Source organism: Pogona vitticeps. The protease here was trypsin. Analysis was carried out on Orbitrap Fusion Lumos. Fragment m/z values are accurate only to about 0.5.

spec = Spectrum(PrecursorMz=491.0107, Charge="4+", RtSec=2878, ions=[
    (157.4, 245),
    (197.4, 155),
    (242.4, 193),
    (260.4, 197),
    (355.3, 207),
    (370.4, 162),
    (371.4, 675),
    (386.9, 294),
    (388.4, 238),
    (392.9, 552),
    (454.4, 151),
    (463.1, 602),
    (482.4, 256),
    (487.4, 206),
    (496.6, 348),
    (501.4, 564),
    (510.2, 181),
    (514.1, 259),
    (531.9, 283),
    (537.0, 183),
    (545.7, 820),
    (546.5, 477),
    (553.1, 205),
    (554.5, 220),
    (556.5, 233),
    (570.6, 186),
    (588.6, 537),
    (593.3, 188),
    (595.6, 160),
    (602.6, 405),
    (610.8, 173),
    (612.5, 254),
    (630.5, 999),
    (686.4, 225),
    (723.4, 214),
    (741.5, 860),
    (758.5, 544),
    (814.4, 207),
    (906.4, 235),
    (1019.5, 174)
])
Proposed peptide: ALKDEEKM[+15.9949]EIQEIQLK
Confidence: about even, 50%
Other possibilities: ALKDEEKM[+15.9949]ELQEIQLK (about even, 50%)
The I/L forms fit the peaks equally well.
Measured neutral mass: 1960.014 Da
Peak assignments (first sequence): 157.4 (b3²⁺), 260.4 (y2), 370.4 (y3-H2O), 388.4 (y3), 501.4 (y4), 537.0 (b9-H2O²⁺), 545.7 (b9²⁺), 593.3 (y14³⁺ or b10-H2O²⁺), 602.6 (b10²⁺), 612.5 (y5-H2O), 630.5 (y5), 686.4 (b6), 741.5 (y6-NH3), 758.5 (y6), 814.4 (b7)